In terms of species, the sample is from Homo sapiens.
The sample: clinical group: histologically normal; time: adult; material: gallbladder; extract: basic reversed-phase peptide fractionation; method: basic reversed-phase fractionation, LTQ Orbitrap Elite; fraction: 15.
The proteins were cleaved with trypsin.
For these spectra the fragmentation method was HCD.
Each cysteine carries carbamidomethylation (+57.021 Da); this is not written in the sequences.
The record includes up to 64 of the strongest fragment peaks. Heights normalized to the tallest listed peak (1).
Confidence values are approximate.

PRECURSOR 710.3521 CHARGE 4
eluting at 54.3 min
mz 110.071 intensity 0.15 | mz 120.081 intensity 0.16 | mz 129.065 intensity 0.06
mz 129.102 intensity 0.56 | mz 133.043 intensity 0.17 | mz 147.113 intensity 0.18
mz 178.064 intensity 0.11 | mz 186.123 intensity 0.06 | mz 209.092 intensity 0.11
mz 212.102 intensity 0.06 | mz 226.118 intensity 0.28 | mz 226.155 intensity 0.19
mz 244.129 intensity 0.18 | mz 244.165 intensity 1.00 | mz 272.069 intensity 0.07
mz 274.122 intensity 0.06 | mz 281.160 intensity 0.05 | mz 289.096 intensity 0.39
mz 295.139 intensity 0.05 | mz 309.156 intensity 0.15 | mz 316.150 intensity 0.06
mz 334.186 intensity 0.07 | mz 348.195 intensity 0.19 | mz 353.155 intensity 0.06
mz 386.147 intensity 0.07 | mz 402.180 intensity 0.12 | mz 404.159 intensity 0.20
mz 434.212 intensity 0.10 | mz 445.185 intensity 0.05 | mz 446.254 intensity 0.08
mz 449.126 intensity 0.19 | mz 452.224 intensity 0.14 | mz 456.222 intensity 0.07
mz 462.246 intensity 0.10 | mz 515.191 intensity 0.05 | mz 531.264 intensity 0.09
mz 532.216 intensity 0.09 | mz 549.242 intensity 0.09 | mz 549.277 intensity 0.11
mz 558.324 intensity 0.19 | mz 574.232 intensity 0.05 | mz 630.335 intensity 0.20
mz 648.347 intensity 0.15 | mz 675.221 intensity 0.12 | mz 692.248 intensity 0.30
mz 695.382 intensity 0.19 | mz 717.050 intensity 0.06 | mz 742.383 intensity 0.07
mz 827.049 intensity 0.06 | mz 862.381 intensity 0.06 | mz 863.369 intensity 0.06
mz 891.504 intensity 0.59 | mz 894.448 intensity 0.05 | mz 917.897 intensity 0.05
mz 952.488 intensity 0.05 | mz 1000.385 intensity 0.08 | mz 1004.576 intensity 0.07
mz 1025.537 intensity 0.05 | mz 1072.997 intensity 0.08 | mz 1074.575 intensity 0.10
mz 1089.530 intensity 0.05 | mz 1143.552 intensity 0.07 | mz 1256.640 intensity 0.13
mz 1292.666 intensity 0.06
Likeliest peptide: DKCQCPPNFTGKLCQIPVHGASVPK
Match confidence: firm, 99%
Modified residues: only the fixed ones
Formula: C122H196N36O36S3
Theoretical neutral mass: 2837.3775 Da
Mass error: +0.6 ppm
Matched intensity: 74%
Bonds covered: 13 of 24
From protein: Latent-transforming growth factor beta-binding protein 1 (LTBP1, Q14766)
Position in protein: 417-441
Stretches of unproven order: D1-K2, P7-F9, T10-L13, C14-Q15, P17-V18, G20-V23
Peak identities:
mz 110.071 intensity 0.15 (immonium H) | mz 120.081 intensity 0.16 (immonium F) | mz 129.065 intensity 0.06 (GA internal)
mz 129.102 intensity 0.56 (y1-H2O) | mz 133.043 intensity 0.17 (immonium C(cam)) | mz 147.113 intensity 0.18 (y1)
mz 178.064 intensity 0.11 (?) | mz 186.123 intensity 0.06 (GK internal) | mz 209.092 intensity 0.11 (?)
mz 212.102 intensity 0.06 (PN internal) | mz 226.118 intensity 0.28 (b2-H2O) | mz 226.155 intensity 0.19 (y2-H2O)
mz 244.129 intensity 0.18 (b2) | mz 244.165 intensity 1.00 (y2) | mz 272.069 intensity 0.07 (?)
mz 274.122 intensity 0.06 (LC internal) | mz 281.160 intensity 0.05 (?) | mz 289.096 intensity 0.39 (CQ internal)
mz 295.139 intensity 0.05 (?) | mz 309.156 intensity 0.15 (PPN internal) | mz 316.150 intensity 0.06 (?)
mz 334.186 intensity 0.07 (PVH internal) | mz 348.195 intensity 0.19 (y7²⁺) | mz 353.155 intensity 0.06 (HGAS internal)
mz 386.147 intensity 0.07 (b3-H2O) | mz 402.180 intensity 0.12 (LCQ internal) | mz 404.159 intensity 0.20 (b3)
mz 434.212 intensity 0.10 (?) | mz 445.185 intensity 0.05 (?) | mz 446.254 intensity 0.08 (y9²⁺)
mz 449.126 intensity 0.19 (CQC internal) | mz 452.224 intensity 0.14 (?) | mz 456.222 intensity 0.07 (PPNF internal)
mz 462.246 intensity 0.10 (PVHGA internal) | mz 515.191 intensity 0.05 (b4-NH3) | mz 531.264 intensity 0.09 (?)
mz 532.216 intensity 0.09 (b4) | mz 549.242 intensity 0.09 (?) | mz 549.277 intensity 0.11 (PVHGAS internal)
mz 558.324 intensity 0.19 (y6) | mz 574.232 intensity 0.05 (b9²⁺) | mz 630.335 intensity 0.20 (?)
mz 648.347 intensity 0.15 (?) | mz 675.221 intensity 0.12 (b5-NH3) | mz 692.248 intensity 0.30 (b5)
mz 695.382 intensity 0.19 (y7) | mz 717.050 intensity 0.06 (?) | mz 742.383 intensity 0.07 (?)
mz 827.049 intensity 0.06 (?) | mz 862.381 intensity 0.06 (?) | mz 863.369 intensity 0.06 (?)
mz 891.504 intensity 0.59 (y9) | mz 894.448 intensity 0.05 (?) | mz 917.897 intensity 0.05 (b15²⁺)
mz 952.488 intensity 0.05 (?) | mz 1000.385 intensity 0.08 (?) | mz 1004.576 intensity 0.07 (?)
mz 1025.537 intensity 0.05 (y19²⁺) | mz 1072.997 intensity 0.08 (?) | mz 1074.575 intensity 0.10 (?)
mz 1089.530 intensity 0.05 (?) | mz 1143.552 intensity 0.07 (?) | mz 1256.640 intensity 0.13 (?)
mz 1292.666 intensity 0.06 (y12)